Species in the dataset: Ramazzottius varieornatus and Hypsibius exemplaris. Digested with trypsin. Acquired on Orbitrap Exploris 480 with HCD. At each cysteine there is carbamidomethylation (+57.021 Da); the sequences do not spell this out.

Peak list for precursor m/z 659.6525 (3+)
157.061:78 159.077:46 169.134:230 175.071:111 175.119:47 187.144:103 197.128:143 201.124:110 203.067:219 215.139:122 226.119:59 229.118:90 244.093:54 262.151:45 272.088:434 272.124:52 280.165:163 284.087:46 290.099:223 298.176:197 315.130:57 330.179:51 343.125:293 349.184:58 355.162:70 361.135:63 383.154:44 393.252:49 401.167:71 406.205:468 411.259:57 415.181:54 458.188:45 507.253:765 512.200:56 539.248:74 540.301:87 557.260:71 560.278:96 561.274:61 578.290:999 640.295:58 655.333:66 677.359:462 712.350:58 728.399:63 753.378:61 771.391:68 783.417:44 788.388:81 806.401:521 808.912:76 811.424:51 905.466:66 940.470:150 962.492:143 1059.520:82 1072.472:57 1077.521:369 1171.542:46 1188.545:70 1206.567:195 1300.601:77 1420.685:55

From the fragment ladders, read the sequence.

The neutral mass calculated from the precursor m/z 659.6525 and charge 3+ is 1975.936 Da.

y ladder, read from the C-terminal end, beginning with water plus a proton (19.018):
y1 175.119: +156.101 = R
y2 262.151: +87.032 = S
y3 349.184: +87.033 = S
y4 406.205: +57.021 = G
y5 507.253: +101.048 = T
y6 578.290: +71.037 = A
y7 677.359: +99.069 = V
y8 806.401: +129.042 = E
y9 905.466: +99.065 = V
y10 962.492: +57.026 = G
y11 1077.521: +115.029 = maybe D
y12 1206.567: +129.046 = E
y14 1420.685: +214.118 = maybe L/I + T; order not shown
From the final y ion to the full peptide (MH+): 556.26 = an open gap

From a start of one proton (1.007), the b ions read from the N-terminal end:
b2 203.067: +202.060 = maybe A + M, or D + S; order not shown
b3 290.099: +87.032 = S
b4 361.135: +71.036 = A
b5 458.188: +97.053 = P
b6 557.260: +99.072 = V
b8 771.391: +214.131 = maybe L/I + T; order not shown
b? 1072.472: +301.081 = an open gap
b? 1171.542: +99.070 = V
b? 1300.601: +129.059 = E

Combined: [gap 202.060]SAPV[gap 214.131]E[gap 115.029]GVEVATGSSR. These steps give only the mass of each gap.

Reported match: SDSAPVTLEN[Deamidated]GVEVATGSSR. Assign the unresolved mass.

SD accounts for the 202.060 gap (calc. 202.059).
TL accounts for the 214.131 gap (calc. 214.132).
N[Deamidated] accounts for the 115.029 gap (calc. 115.027).
Whole peptide: calculated 1975.933 Da, measured 1975.936.

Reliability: secure, 99%
Fragment annotation: 159.077 (int SA), 169.134 (int PV-28), 175.071 (a2), 175.119 (y1), 187.144 (int TL-28), 197.128 (int PV), 201.124 (int VT), 203.067 (b2), 215.139 (int TL), 229.118 (int VE), 262.151 (y2), 272.088 (b3-18), 272.124 (int N[Deamidated]GV), 280.165 (int PVT-18), 290.099 (b3), 298.176 (int PVT), 330.179 (y7-18(2+)), 343.125 (b4-18), 349.184 (y3), 361.135 (b4), 401.167 (int EN[Deamidated]GV), 406.205 (y4), 411.259 (int PVTL), 415.181 (int LEN[Deamidated]G), 458.188 (b5), 507.253 (y5), 539.248 (b6-18), 540.301 (int PVTLE), 557.260 (b6), 560.278 (y6-18), 578.290 (y6), 640.295 (b7-18), 655.333 (int PVTLEN[Deamidated]), 677.359 (y7), 753.378 (b8-18), 771.391 (b8), 788.388 (y8-18), 806.401 (y8), 808.912 (y16(2+)), 905.466 (y9), 962.492 (y10), 1072.472 (b11), 1077.521 (y11), 1171.542 (b12), 1188.545 (y12-18), 1206.567 (y12), 1300.601 (b13), 1420.685 (y14)